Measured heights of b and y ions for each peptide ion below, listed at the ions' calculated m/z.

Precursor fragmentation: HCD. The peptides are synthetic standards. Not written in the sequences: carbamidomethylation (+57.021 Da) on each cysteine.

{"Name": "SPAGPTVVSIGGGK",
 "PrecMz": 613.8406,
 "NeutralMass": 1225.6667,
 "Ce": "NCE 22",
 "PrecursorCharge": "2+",
 "mz": [147.113, 185.092, 204.134, 256.129, 261.156, 313.151, 318.177, 410.203, 431.261, 457.769, 486.280, 511.251, 518.293, 521.798, 570.325, 610.320, 617.362, 709.388, 716.430, 796.420, 817.478, 909.504, 914.531, 966.525, 971.552, 1023.547, 1042.589, 1080.568],
 "intensity": [3, 52, 4, 75, 6, 93, 23, 4, 9, 39, 12, 6, 30, 36, 100, 23, 60, 17, 13, 3, 8, 6, 100, 3, 86, 1, 48, 2],
 "label": ["y1", "b2", "y2", "b3", "y3", "b4", "y4", "b5", "y5", "y10++", "y11++", "b6", "y6", "y12++", "y13++", "b7", "y7", "b8", "y8", "b9", "y9", "b10", "y10", "b11", "y11", "b12", "y12", "b13"]}

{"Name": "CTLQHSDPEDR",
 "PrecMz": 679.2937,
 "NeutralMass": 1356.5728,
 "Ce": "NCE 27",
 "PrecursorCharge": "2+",
 "mz": [175.119, 262.086, 290.146, 375.170, 503.228, 516.241, 548.755, 640.287, 718.300, 842.346, 855.359, 983.418, 1068.442, 1096.502],
 "intensity": [20, 15, 24, 13, 9, 100, 11, 9, 25, 50, 36, 9, 11, 8],
 "label": ["y1", "b2", "y2", "b3", "b4", "y4", "y9++", "b5", "y6", "b7", "y7", "y8", "b9", "y9"]}

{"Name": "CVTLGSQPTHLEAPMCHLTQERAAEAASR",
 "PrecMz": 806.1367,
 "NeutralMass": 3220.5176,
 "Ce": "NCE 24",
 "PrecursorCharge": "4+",
 "mz": [175.119, 260.106, 361.154, 474.238, 480.583, 531.260, 609.958, 618.292, 633.637, 651.842, 662.322, 697.840, 720.371, 760.032, 826.065, 897.762, 914.433, 916.770, 949.952, 954.464, 988.147, 1014.473, 1016.476, 1071.015, 1139.544, 1238.595, 1323.636, 1394.673],
 "intensity": [2, 42, 23, 4, 1, 1, 3, 1, 4, 1, 1, 2, 2, 2, 16, 11, 11, 53, 7, 27, 100, 8, 1, 6, 3, 4, 2, 1],
 "label": ["y1", "b2", "b3", "b4", "y13+++", "b5", "y16+++", "b6", "y17+++", "y12++", "b12++", "b13++", "y13++", "y20+++", "y22+++", "y24+++", "y16++", "y25+++", "y17++", "y26+++", "y27+++", "y18++", "b28+++", "y19++", "y20++", "y22++", "b12", "b13"]}

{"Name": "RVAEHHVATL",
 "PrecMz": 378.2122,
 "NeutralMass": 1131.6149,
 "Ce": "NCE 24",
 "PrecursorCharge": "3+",
 "mz": [132.102, 233.150, 365.691, 415.225, 450.744, 501.267, 593.315],
 "intensity": [49, 36, 89, 76, 100, 58, 30],
 "label": ["y1", "y2", "b6++", "b7++", "b8++", "b9++", "b5"]}

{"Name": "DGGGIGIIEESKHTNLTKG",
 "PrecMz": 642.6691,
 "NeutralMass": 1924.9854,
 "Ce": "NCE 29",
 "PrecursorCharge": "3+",
 "mz": [173.056, 204.134, 230.077, 287.099, 305.182, 385.711, 400.183, 418.266, 457.204, 493.275, 532.309, 557.796, 570.288, 622.318, 678.859, 735.402, 763.912, 770.416, 820.454, 848.965, 877.476, 898.510, 905.987, 985.543, 1114.585, 1243.628],
 "intensity": [15, 14, 12, 55, 8, 1, 9, 2, 5, 3, 2, 4, 3, 11, 38, 12, 100, 8, 10, 11, 14, 3, 2, 5, 3, 3],
 "label": ["b2", "y2", "b3", "b4", "y3", "y7++", "b5", "y4", "b6", "y9++", "y5", "y10++", "b7", "y11++", "y12++", "y13++", "y14++", "y7", "y15++", "y16++", "y17++", "y8", "y18++", "y9", "y10", "y11"]}

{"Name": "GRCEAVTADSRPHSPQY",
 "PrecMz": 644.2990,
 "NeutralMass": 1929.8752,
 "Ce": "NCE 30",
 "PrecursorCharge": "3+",
 "mz": [182.081, 287.624, 310.140, 337.158, 387.682, 407.193, 486.238, 494.225, 543.752, 574.240, 602.280, 673.309, 719.336, 728.336, 762.852, 774.356, 845.393, 859.384, 875.408, 884.437, 960.420, 971.469, 1086.496, 1157.533],
 "intensity": [19, 4, 8, 4, 6, 46, 14, 12, 3, 12, 26, 18, 68, 10, 100, 4, 3, 4, 21, 5, 51, 9, 6, 3],
 "label": ["y1", "b5++", "y2", "b6++", "b7++", "y3", "y8++", "y4", "y9++", "b5", "b11++", "b6", "b13++", "y6", "b14++", "b7", "b8", "y15++", "b16++", "y7", "b9", "y8", "y9", "y10"]}

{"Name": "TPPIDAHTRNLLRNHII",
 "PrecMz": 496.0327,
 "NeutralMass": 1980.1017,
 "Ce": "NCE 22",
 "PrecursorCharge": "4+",
 "mz": [132.102, 199.108, 245.186, 296.160, 443.914, 486.620, 496.288, 524.271, 524.962, 562.657, 579.648, 595.008, 617.343, 625.378, 627.359, 652.389, 693.907, 729.426, 786.940, 843.482, 868.969],
 "intensity": [1, 11, 1, 1, 1, 6, 100, 1, 1, 2, 7, 91, 1, 1, 5, 1, 1, 1, 3, 1, 1],
 "label": ["y1", "b2", "y2", "b3", "b12+++", "y12+++", "y4", "b5", "y13+++", "y14+++", "b15+++", "y15+++", "b16+++", "y10++", "y16+++", "y5", "y11++", "y12++", "y13++", "y14++", "b15++"]}

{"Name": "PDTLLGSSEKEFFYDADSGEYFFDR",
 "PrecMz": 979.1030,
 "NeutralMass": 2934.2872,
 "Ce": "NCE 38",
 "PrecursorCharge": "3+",
 "mz": [175.119, 213.087, 290.146, 314.135, 427.219, 437.214, 540.303, 584.283, 684.356, 747.346, 876.389, 900.431, 933.410, 1020.442, 1135.469, 1157.568, 1206.506, 1321.533, 1484.596, 1631.665, 1778.733],
 "intensity": [63, 81, 7, 100, 25, 13, 7, 14, 2, 28, 6, 2, 15, 51, 16, 3, 26, 17, 11, 5, 4],
 "label": ["y1", "b2", "y2", "b3", "b4", "y3", "b5", "y4", "b7", "y5", "y6", "b9", "y7", "y8", "y9", "b11", "y10", "y11", "y12", "y13", "y14"]}